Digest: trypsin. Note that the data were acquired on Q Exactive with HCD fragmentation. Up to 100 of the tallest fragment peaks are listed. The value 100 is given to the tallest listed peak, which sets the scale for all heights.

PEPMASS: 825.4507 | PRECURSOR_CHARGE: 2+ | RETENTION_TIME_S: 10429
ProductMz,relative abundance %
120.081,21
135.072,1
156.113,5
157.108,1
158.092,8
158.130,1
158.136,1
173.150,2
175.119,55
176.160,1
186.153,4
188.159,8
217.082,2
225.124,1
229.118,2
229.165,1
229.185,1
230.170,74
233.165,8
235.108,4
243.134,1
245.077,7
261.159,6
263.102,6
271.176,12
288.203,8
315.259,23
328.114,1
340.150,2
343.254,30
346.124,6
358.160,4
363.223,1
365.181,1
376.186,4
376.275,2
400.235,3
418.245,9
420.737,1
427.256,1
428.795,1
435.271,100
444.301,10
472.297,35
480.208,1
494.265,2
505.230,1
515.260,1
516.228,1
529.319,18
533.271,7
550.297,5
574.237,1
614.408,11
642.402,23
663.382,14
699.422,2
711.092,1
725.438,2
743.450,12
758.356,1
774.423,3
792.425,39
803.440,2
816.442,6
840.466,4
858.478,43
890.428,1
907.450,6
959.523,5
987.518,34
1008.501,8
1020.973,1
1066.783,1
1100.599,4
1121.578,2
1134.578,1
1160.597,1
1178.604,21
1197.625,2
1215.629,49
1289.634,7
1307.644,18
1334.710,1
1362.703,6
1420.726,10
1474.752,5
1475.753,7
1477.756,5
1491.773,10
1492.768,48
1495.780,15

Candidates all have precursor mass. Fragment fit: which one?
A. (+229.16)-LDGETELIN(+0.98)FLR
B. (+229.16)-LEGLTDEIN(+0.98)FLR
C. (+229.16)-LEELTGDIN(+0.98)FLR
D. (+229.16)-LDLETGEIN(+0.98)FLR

(+229.16)-LEGLTDEIN(+0.98)FLR, option B. How many b and y ions match? 11 for A, 21 for B, 13 for C and 13 for D.

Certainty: 0.99
Fragment assignments:
mz,ion
175.119,y1
288.203,y2
435.271,y3
550.297,y4
663.382,y5
792.425,y6
907.450,y7
1008.501,y8
1121.578,y9
1178.604,y10
1307.644,y11
343.254,b1
472.297,b2
529.319,b3
642.402,b4
743.450,b5
858.478,b6
987.518,b7
1100.599,b8
1215.629,b9
1362.703,b10
157.108,y1-H2O
158.092,y1-NH3
271.176,y2-NH3
418.245,y3-NH3
533.271,y4-NH3
890.428,y7-NH3
1160.597,y10-H2O
1289.634,y11-H2O
725.438,b5-H2O
840.466,b6-H2O
1197.625,b9-H2O
315.259,a1
444.301,a2
614.408,a4
959.523,a7
1334.710,a10
816.442,precursor-H2O 2+
217.082,TD internal
225.124,EI-H2O internal
229.118,IN(+0.98) internal
233.165,FL-CO internal
235.108,N(+0.98)F-CO internal
243.134,EI internal
245.077,DE internal
261.159,FL internal
263.102,N(+0.98)F internal
328.114,TDE-H2O internal
340.150,DEI-H2O internal
346.124,TDE internal
358.160,DEI internal
376.186,IN(+0.98)F internal
505.230,EIN(+0.98)F internal
120.081,Imm-F
230.170,cleaved tag